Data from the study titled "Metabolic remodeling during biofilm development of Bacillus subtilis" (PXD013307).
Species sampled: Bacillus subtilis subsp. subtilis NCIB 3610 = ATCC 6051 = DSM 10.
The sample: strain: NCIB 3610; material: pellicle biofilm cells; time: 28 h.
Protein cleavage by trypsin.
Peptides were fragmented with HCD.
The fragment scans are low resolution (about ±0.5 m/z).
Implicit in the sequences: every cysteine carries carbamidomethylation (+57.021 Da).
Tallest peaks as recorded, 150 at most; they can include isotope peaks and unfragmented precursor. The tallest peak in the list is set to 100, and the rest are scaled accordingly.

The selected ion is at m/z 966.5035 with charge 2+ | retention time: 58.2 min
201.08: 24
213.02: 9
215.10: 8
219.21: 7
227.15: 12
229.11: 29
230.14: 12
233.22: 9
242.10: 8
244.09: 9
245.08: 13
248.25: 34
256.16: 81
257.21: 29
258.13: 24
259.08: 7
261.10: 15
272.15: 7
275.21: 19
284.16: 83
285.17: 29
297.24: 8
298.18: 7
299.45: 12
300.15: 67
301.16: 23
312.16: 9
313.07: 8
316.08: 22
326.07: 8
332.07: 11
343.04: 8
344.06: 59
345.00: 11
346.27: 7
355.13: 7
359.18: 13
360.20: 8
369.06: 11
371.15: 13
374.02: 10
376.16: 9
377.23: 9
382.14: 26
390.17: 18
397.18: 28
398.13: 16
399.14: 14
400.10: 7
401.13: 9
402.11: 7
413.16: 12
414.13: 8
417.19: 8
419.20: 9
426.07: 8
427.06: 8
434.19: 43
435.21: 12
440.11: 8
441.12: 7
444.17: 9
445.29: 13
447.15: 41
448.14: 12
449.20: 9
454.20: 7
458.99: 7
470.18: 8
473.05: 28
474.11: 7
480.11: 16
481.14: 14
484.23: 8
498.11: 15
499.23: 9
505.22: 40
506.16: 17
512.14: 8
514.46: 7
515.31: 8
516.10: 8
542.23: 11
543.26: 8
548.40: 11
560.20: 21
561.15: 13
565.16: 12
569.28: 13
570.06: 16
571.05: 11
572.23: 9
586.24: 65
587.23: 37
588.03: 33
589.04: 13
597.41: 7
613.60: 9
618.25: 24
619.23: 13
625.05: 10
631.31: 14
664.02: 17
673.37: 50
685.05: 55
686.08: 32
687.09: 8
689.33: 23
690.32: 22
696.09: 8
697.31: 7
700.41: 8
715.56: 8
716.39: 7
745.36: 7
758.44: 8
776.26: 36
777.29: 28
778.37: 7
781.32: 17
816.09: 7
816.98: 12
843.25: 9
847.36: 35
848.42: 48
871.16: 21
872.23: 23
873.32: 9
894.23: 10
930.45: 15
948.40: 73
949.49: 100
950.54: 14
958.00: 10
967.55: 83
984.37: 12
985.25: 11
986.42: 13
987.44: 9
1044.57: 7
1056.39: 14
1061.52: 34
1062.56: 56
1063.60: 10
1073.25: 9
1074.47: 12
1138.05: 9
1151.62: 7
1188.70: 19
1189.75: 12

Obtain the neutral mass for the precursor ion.
The neutral mass is 1930.992 Da, from (m/z − 1.00728) × 2.

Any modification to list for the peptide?
The answer is no.

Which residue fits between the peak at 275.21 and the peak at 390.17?
Observed difference: 114.96. Matching residue: aspartate (D). Residue mass: 115.03.

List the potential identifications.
{"DLAFILADSGLTEPVDQK": "99%"}

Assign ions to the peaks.
201.08  a2
229.11  b2
272.15  a3
275.21  y2
300.15  b3
390.17  y3
419.20  a4
447.15  b4
448.14  b4 isotope
542.23  b5-H2O
560.20  b5
569.28  y5-NH3
586.24  y5
673.37  b6
986.42  y9
987.44  y9 isotope
1188.70  y11
1189.75  y11 isotope

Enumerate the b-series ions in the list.
b2, b3, b4, b5 and b6.

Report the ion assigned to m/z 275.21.
m/z 275.21, ion y2, the last 2 residues (QK), charge 1+.